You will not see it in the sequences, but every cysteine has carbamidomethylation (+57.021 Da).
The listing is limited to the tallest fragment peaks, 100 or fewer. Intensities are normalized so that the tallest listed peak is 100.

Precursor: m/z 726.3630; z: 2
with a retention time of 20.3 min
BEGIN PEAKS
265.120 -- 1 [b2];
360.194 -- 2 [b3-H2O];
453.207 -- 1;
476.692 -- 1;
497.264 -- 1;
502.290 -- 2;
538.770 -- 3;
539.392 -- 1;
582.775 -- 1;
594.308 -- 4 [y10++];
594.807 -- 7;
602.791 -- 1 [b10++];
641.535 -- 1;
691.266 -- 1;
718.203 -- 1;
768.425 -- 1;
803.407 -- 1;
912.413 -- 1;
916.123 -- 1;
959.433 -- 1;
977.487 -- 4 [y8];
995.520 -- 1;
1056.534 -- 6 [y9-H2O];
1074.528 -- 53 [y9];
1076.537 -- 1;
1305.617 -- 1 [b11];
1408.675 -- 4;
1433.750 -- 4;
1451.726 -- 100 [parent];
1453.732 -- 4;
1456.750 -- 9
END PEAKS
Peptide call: YTLPPSREEMTK - high
Elemental formula: C63H102N16O21S; Monoisotopic mass: 1450.7126 Da; Precursor error: -0.8 ppm; Matched intensity: 77%; Backbone bonds with an ion: 5 of 11; Precursor neutral mass: 1450.711 Da; Termini: one end was not made by the enzyme

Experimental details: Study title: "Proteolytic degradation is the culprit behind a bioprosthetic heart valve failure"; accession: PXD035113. Organism of origin: Homo sapiens. Cleaved with trypsin. The mass spectrometer was maXis.